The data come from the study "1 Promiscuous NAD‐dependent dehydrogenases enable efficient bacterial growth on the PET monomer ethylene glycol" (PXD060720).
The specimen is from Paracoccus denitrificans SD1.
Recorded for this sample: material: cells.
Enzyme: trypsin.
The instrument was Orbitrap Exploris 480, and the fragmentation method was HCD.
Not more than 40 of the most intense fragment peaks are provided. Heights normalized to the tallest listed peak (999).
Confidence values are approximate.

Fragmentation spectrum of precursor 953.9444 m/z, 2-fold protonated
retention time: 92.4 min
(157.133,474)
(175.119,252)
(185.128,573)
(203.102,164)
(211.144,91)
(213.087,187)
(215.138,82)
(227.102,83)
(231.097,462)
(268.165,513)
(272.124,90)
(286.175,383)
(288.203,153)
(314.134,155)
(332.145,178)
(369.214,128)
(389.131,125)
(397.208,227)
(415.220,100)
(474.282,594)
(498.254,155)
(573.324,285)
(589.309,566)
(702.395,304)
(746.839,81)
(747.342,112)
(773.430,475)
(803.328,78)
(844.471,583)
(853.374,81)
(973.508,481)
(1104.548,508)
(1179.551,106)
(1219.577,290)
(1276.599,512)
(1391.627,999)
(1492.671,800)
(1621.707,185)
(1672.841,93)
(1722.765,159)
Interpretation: ALTETN[+0.9840]GDMEAAIDWLR [almost certain, 99%]
Modifications: deamidation on N6 | Elemental formula: C81H127N21O30S | Calculated monoisotopic mass: 1905.8778 Da | Bonds covered: 15 of 16 | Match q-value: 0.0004 | Source protein: Elongation factor Ts (tsf, A1B8E8) | Residues: 25-41 | Protein's organism: Paracoccus denitrificans | Measured neutral mass: 1905.874 Da | Stretches of unproven order: A1-L2
Matched peaks:
157.13	a2
175.12	y1
185.13	b2
203.10	int(TE-CO)
213.09	int(TE-H2O)
215.14	int(LT)
231.10	int(TE)
268.17	b3-H2O
272.12	int(EAA)
286.18	b3
288.20	y2
314.13	int(TET-H2O)
332.15	int(TET)
389.13	int(TN[+0.9840]GD)
397.21	b4-H2O
415.22	b4
474.28	y3
498.25	b5-H2O
589.31	y4
702.40	y5
746.84	y13^2
747.34	y13^2 M+1
773.43	y6
844.47	y7
853.37	y15-NH3^2
973.51	y8
1104.55	y9
1219.58	y10
1276.60	y11
1391.63	y12
1492.67	y13
1621.71	y14
1722.77	y15